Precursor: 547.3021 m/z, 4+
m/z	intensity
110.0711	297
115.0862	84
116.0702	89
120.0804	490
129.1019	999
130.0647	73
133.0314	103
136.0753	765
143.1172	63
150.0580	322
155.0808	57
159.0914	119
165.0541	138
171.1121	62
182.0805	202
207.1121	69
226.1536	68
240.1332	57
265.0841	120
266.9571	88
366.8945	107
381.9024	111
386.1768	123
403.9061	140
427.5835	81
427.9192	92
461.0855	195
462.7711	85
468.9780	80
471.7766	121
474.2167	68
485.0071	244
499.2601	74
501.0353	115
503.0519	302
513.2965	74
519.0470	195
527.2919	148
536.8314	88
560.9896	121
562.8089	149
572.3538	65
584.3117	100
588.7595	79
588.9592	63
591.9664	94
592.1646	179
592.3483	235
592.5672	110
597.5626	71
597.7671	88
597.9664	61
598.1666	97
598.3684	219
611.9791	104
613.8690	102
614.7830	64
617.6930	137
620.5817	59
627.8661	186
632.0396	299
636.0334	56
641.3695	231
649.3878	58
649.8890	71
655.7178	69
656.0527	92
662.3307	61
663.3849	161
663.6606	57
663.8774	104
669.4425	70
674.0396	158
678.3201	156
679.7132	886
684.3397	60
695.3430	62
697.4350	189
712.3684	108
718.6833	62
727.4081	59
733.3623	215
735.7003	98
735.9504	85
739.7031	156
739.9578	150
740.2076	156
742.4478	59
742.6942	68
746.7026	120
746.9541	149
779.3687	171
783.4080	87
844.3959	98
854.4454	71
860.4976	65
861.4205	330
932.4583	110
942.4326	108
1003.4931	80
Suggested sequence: TRARLSKELQAAQARLGADM
Probability correct: 0.99
Modifications: none
Calculated mass: 2185.1750 Da
Precursor error: +2.0 ppm
Bond coverage: 10 of 19
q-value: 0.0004
From protein: Apolipoprotein E (APOE, P02649)
Observed mass: 2185.179 Da
Marked peaks:
150.06 → y1
265.08 → y2
662.33 → y6
733.36 → y7
861.42 → y8
932.46 → y9
1003.49 → y10
471.78 → b8++
592.35 → b10++
627.87 → b11++
663.38 → b12++
727.41 → b13++
560.99 → b15+++
617.69 → b17+++
641.37 → b18+++
679.71 → b19+++
844.40 → y8-NH3
462.77 → b8-H2O++

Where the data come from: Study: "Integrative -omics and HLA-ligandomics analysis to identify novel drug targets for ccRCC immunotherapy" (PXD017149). Material from Homo sapiens was analysed. Conditions of this sample: material: tumor tissue; clinical group: clear cell renal cell carcinoma; extract: HLA class II peptides (Tü39 and L243 immunoprecipitation). No digest: the peptides were measured without adding a protease. Spectra were acquired by HCD fragmentation; the instrument was LTQ Orbitrap.